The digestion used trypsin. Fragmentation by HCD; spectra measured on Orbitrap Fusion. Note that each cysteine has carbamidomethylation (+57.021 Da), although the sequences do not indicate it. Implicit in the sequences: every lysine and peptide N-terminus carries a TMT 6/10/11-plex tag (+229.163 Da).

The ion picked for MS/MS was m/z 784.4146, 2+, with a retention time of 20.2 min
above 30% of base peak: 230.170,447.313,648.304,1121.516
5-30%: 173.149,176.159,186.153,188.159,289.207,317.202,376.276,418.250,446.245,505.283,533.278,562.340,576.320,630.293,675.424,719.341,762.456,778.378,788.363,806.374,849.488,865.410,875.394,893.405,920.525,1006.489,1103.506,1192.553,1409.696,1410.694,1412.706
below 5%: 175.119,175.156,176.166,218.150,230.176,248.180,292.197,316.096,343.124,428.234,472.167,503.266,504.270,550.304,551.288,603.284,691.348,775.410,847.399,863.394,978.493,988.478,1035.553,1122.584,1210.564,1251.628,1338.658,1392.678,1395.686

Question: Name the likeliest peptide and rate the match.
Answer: SESDASSLDAK, 0.99

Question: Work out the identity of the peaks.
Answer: 230.170 [whole tag]; 447.313 [y2]; 648.304 [b4]; 1121.516 [b9]; 376.276 [y1]; 446.245 [b2]; 317.202 [b1]; 719.341 [b5]; 806.374 [b6]; 920.525 [y7]; 418.250 [a2]; 562.340 [y3]; 893.405 [b7]; 289.207 [a1]; 875.394 [b7-18]; 533.278 [b3]; 865.410 [a7]; 778.378 [a6]; 849.488 [y6]; 762.456 [y5]; 675.424 [y4]; 1006.489 [b8]; 505.283 [a3]; 1103.506 [b9-18]; 630.293 [b4-18]; 1192.553 [b10]; 788.363 [b6-18]; 691.348 [a5]; 1122.584 [y9]; 978.493 [a8]; 775.410 [prec-18^2]; 988.478 [b8-18]; 1035.553 [y8]; 1251.628 [y10]; 428.234 [b2-18]